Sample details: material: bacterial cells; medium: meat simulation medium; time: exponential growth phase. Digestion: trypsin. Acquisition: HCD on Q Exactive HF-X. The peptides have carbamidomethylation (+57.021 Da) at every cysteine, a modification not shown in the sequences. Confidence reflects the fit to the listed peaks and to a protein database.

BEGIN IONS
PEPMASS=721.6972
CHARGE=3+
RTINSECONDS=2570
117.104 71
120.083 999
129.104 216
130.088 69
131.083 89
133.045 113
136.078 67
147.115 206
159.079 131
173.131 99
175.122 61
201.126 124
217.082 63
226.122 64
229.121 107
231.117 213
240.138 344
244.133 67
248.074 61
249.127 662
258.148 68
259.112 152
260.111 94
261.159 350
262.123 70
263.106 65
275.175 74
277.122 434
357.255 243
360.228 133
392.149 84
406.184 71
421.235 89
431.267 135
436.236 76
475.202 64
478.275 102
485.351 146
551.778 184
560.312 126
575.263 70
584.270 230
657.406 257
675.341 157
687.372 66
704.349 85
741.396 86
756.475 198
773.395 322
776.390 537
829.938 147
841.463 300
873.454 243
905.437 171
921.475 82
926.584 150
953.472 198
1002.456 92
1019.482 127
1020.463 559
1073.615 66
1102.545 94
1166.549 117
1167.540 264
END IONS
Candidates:
* GTVCSLGDNDAM[+15.9949]GLVGDKPLK (prob. 0.99)
PTMs: oxidation on M12
Calculated monoisotopic mass: 2162.0348 Da
Precursor mass error: +16.2 ppm
Intensity explained: 31%
Bond coverage: 13 of 20
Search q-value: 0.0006
Order taken from the database: G1-T2, G7-D8, N9-A11, G13-L14, G16-D17, P19-L20
Explained peaks:
mz,ion
129.10,y(1)-H2O
130.09,y(1)-NH3
131.08,a(2)
133.05,imm C(cam)
147.12,y(1)
159.08,b(2)
240.14,b(3)-H2O
258.15,b(3)
357.26,y(3)
485.35,y(4)
657.41,y(6)
687.37,y(13)++
741.40,y(15)-CH4SO++
756.48,y(7)
773.40,y(15)++
829.94,y(16)++
873.45,y(17)++
921.48,y(18)-CH4SO++
926.58,y(9)
953.47,y(18)++
1073.62,y(10)
Probable second peptide in the scan: EFFNETDEAVNK/2 at m/z 721.84, with y(2) 261.16, b(2) 277.12, y(3) 360.23, y(4) 431.27, y(5) 560.31, y(6) 675.34, y(7) 776.39, y(8) 905.44, y(9) 1019.48, y(10) 1166.55